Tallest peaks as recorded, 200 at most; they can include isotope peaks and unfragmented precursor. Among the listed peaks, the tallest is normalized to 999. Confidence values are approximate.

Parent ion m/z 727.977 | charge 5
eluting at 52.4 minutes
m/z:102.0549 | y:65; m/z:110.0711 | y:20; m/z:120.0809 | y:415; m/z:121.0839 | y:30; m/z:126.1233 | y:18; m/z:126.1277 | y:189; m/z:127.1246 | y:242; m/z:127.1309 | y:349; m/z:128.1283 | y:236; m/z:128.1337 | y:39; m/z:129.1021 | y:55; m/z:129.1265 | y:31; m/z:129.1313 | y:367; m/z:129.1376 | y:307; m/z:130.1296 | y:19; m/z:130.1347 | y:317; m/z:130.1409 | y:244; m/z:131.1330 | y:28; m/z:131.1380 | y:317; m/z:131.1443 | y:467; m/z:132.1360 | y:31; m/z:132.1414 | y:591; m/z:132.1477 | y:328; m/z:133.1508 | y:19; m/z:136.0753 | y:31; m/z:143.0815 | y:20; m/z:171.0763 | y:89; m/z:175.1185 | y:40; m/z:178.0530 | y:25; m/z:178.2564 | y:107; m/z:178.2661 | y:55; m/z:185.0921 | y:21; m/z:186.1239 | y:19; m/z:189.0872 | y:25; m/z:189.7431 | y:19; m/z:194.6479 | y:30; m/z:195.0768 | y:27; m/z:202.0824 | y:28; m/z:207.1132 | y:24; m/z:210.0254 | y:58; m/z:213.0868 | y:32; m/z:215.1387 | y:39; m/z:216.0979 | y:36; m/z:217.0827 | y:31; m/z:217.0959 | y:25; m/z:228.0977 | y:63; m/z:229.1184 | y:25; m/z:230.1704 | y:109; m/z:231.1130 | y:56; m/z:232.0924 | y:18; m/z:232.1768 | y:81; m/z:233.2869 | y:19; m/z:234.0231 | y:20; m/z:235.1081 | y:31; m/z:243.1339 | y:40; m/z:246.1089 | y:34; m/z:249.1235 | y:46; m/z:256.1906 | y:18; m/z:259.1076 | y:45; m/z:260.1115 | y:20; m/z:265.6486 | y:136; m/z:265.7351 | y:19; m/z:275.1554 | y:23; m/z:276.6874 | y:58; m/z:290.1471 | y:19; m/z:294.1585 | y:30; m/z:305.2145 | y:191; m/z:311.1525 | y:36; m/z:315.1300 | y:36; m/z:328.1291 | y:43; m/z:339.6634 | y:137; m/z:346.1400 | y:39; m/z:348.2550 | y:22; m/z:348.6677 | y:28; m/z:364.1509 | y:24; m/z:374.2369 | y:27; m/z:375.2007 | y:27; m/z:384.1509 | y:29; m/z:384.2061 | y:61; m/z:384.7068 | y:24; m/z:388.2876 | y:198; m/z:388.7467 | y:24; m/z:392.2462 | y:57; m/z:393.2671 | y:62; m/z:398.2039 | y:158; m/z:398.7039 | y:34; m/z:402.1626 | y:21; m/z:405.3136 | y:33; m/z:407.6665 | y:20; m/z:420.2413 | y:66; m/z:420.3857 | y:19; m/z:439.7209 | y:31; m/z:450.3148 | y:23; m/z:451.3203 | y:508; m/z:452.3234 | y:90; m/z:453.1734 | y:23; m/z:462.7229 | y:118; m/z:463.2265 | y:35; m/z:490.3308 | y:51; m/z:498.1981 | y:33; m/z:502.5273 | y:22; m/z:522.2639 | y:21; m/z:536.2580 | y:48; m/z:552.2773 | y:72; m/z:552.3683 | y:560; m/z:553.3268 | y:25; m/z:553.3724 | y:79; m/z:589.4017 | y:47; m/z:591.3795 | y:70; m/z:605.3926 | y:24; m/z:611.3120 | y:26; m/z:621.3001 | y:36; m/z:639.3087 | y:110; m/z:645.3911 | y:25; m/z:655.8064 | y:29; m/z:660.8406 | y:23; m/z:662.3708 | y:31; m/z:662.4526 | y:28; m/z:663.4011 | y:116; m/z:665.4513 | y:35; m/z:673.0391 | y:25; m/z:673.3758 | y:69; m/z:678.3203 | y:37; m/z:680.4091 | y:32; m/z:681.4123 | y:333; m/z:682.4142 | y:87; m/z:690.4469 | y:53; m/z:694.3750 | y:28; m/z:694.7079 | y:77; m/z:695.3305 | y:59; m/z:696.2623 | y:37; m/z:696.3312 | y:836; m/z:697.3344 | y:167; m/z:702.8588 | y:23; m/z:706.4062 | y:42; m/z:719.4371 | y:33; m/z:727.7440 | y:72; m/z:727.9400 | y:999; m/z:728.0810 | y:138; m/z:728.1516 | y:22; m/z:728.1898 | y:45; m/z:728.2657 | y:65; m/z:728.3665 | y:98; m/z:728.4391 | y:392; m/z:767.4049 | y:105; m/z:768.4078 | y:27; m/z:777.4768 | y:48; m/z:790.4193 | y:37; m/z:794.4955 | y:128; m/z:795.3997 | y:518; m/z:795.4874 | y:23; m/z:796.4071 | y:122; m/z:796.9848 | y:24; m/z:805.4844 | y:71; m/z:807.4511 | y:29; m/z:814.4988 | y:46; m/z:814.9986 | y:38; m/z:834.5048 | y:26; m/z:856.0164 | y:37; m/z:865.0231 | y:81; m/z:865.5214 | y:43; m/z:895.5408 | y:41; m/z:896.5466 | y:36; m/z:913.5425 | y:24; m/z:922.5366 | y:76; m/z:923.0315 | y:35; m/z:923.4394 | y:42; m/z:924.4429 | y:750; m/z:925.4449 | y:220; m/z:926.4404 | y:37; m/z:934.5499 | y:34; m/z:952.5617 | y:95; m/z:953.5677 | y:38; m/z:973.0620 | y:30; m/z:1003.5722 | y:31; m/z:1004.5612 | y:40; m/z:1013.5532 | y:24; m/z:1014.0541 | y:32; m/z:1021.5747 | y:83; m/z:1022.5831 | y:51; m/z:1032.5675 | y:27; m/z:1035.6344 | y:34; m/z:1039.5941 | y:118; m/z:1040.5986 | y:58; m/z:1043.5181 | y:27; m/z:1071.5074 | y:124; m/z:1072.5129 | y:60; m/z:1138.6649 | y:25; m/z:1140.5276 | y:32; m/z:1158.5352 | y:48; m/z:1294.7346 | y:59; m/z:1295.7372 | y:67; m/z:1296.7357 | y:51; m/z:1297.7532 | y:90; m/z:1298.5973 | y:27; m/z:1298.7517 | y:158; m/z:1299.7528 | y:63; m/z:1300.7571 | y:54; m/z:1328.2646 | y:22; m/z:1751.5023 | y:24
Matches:
  (tmtpro)-SC(cam)SGVEFSTSGSSNTDTGK(tmtpro)VSGTLETK(tmtpro): 0.99
Modifications: a TMTpro tag on the N-terminus, carbamidomethylation on C2, a TMTpro tag on K19 and a TMTpro tag on K27
Formula: C133[13C]21H254N34[15N]6O57S
Theoretical neutral mass: 3634.8454 Da
Intensity explained: 65%
Source protein: Non-selective voltage-gated ion channel VDAC2 (Vdac2, Q60930)
Protein positions: 47-73
Organism: Mus musculus
Neutral mass: 3634.849 Da
Annotated peaks:
696.3312: b4
924.4429: b6
132.1414: reporter
552.3683: y2
795.3997: b5
451.3203: y1
131.1443: reporter
120.0809: imm(F)
129.1313: reporter
127.1309: reporter
681.4123: y3
132.1477: reporter
131.1380: reporter
130.1347: reporter
129.1376: reporter
130.1409: reporter
127.1246: reporter
128.1283: reporter
925.4449: b6 M+1
305.2145: cleaved tag
126.1277: reporter
697.3344: b4 M+1
794.4955: y4
1071.5074: b7
796.4071: b5 M+1
1039.5941: y7
663.4011: y3-18
639.3087: b3
767.4049: a5
952.5617: y6
452.3234: y1 M+1
171.0763: int. ST-18
682.4142: y3 M+1
865.0231: y11^2
553.3724: y2 M+1
922.5366: y12^2
552.2773: b2
591.3795: int. TGK(tmtpro)
102.0549: imm(E)
228.0977: int. TSG-18
1072.5129: b7 M+1
1040.5986: y7 M+1
276.6874: y2^2
392.2462: b1
690.4469: int. TGK(tmtpro)V
490.3308: int. GK(tmtpro)
1158.5352: b8
589.4017: int. GK(tmtpro)V
814.4988: y10^2
865.5214: y11^2 M+1
706.4062: int. DTGK(tmtpro)
895.5408: y5
243.1339: int. LE
346.1400: int. EFS-18
128.1337: reporter
215.1387: int. TL
953.5677: y6 M+1
814.9986: y10^2 M+1
856.0164: y11-18^2
678.3203: b4-18
926.4404: b6 M+2
621.3001: b3-18
216.0979: int. NT
896.5466: y5 M+1
923.0315: y12^2 M+1
246.1089: int. TSG
934.5499: y6-18
1140.5276: b8-18
129.1265: reporter
235.1081: int. FS
217.0827: int. TD
132.1360: reporter
121.0839: imm(F) M+1
973.0620: y13^2
202.0824: int. SN
131.1330: reporter
1043.5181: a7
768.4078: a5 M+1
611.3120: a3
1138.6649: y8
229.1184: int. VE
189.0872: int. ST
217.0959: int. FS-18
388.7467: y4-18^2
364.1509: int. EFS
207.1132: int. FS-28
130.1296: reporter
133.1508: reporter
232.0924: int. SGS
126.1233: reporter

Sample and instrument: The sample derives from Mus musculus. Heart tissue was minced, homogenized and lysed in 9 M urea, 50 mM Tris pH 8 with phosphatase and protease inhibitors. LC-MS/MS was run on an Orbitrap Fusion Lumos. Conditions of this sample: material: heart. The digestion used trypsin. MS2 spectra: HCD, acquired on Orbitrap Fusion Lumos.